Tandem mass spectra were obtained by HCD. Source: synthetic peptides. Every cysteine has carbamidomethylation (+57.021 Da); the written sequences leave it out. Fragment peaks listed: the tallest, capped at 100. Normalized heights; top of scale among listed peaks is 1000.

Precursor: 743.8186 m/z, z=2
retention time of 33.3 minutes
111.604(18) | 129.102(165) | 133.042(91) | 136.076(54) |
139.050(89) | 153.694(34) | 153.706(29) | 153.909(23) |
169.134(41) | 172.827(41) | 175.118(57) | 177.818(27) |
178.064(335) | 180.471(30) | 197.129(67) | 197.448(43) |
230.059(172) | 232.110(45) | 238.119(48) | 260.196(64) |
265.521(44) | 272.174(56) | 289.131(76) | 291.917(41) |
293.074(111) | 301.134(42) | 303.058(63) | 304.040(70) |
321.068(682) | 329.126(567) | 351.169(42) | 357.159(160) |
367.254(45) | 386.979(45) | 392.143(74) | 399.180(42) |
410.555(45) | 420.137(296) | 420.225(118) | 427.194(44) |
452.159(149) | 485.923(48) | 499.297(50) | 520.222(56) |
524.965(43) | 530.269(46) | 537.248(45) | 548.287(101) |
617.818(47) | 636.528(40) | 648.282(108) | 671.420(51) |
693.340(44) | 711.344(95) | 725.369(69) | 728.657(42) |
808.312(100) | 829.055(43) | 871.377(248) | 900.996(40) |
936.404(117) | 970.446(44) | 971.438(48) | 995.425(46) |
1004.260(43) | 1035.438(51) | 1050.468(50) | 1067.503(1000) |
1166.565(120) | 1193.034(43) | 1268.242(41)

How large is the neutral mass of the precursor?
1485.623 Da [(m/z − 1.00728) × 2].

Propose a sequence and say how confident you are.
1. CCVPVCYQCKI: 0.99

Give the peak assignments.
* 133.042 = a1
* 136.076 = Imm-Y
* 169.134 = int(VP-CO)
* 197.129 = int(VP)
* 260.196 = y2
* 289.131 = int(CK)
* 293.074 = a2
* 303.058 = b2-H2O
* 321.068 = b2
* 357.159 = int(CVP)
* 392.143 = a3
* 420.137 = b3
* 420.225 = y3
* 452.159 = int(CYQ)
* 520.222 = int(PVCY)
* 548.287 = y4
* 648.282 = int(PVCYQ)
* 711.344 = y5
* 808.312 = int(PVCYQC)
* 871.377 = y6
* 970.446 = y7
* 1050.468 = y8-NH3
* 1067.503 = y8
* 1166.565 = y9

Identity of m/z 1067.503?
It is y8 at m/z 1067.503: the last 8 residues (PVCYQCKI), charge 1+.

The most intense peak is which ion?
That peak, m/z 1067.503, is y8: the last 8 residues (PVCYQCKI), charge 1+.

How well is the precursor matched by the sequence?
A theoretical m/z of 743.8191 puts the error at -0.7 ppm.

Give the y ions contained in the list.
y2, y3, y4, y5, y6, y7, y8 and y9.